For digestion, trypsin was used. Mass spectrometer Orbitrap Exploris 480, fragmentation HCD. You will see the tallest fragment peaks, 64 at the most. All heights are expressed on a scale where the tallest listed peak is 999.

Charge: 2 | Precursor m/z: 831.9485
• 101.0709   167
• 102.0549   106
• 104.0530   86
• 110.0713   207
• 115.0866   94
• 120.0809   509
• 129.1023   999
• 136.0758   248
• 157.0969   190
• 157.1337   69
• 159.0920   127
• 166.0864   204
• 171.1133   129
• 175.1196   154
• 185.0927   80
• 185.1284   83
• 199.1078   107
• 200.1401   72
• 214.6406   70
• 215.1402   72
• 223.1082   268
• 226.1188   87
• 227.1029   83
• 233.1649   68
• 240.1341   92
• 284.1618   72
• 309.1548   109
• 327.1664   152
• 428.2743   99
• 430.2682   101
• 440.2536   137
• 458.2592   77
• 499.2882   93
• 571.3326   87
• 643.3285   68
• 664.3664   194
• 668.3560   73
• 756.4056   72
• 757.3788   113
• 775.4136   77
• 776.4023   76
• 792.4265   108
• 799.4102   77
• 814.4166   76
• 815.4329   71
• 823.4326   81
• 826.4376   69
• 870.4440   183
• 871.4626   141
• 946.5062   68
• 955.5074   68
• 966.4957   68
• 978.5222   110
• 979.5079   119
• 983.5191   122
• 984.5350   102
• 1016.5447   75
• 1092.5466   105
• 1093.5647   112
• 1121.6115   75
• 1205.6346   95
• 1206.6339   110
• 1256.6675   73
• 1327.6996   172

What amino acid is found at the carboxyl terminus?
Phenylalanine, i.e. F.

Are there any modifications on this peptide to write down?
No modification to report.

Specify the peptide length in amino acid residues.
Its length is 15 residues.

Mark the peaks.
ion	m/z
y1	166.0864
y2	223.1082
y6	664.3664
y7	792.4265
y9	1092.5466
y10	1205.6346
b2	157.0969
b5	458.2592
b8	871.4626
b11	1256.6675
b12	1327.6996
b3-H2O	226.1188
b4-H2O	327.1664
b5-H2O	440.2536
b7-NH3	668.3560
a2	129.1023
a5	430.2682
prec-NH3^2	823.4326
internal AL-CO	157.1337
internal LG	171.1133
internal AL	185.1284
internal TL	215.1402
immonium Q	101.0709
immonium E	102.0549
immonium F	120.0809
immonium W	159.0920
y10 13C	1206.6339

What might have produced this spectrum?
1. GVSTLLNWQKEALGF, 0.99

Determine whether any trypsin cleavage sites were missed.
The missed-cleavage count is 1, with no cut after K10.

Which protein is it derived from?
3'-5' exonuclease (Amuc_0573, B2UPD3), residues 338 to 352.